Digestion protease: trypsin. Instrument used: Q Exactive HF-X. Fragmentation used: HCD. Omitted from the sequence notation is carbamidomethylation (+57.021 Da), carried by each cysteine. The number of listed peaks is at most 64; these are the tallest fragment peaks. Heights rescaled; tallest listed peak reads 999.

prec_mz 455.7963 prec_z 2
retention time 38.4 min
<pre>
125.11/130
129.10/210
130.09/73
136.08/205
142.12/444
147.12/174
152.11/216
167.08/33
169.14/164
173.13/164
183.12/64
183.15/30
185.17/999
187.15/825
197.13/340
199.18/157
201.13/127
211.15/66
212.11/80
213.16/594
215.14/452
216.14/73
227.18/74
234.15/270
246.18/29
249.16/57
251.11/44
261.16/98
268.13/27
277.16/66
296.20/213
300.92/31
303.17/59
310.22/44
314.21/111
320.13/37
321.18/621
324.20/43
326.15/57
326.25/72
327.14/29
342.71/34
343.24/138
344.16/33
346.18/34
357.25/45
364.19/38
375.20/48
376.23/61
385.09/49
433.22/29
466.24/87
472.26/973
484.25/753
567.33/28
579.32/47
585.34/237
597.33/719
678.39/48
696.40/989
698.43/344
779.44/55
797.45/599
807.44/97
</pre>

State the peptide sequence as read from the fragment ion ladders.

The precursor at m/z 455.7963, charge 2+, has a neutral mass of 909.578 Da.

y series, read from the C-terminus, beginning at water plus a proton (19.018):
y1 147.12: +128.10 = K
y2 261.16: +114.04 = N
y3 375.20: +114.04 = N
y4 472.26: +97.06 = P
y5 585.34: +113.08 = L/I
y6 698.43: +113.09 = L/I
MH+ minus the last y ion: 212.16 = tentatively L/I + V, order unknown

b series, read from the N-terminus, beginning at a proton (1.007):
b2 213.16: +212.15 = tentatively L/I + V, order unknown
b3 326.25: +113.09 = L/I

Partial sequence: <212.15>LLPNNK. Mass does not tell L from I, so L stands for either.

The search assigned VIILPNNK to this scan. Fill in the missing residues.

- VI: calculated 212.152, observed 212.15
The whole peptide comes to 909.565 Da, against 909.578 measured.

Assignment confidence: firm, 99%
Annotation:
147.12  y1
261.16  y2
375.20  y3
472.26  y4
585.34  y5
698.43  y6
213.16  b2
326.25  b3
129.10  y1-H2O
130.09  y1-NH3
185.17  a2
326.15  internal PNN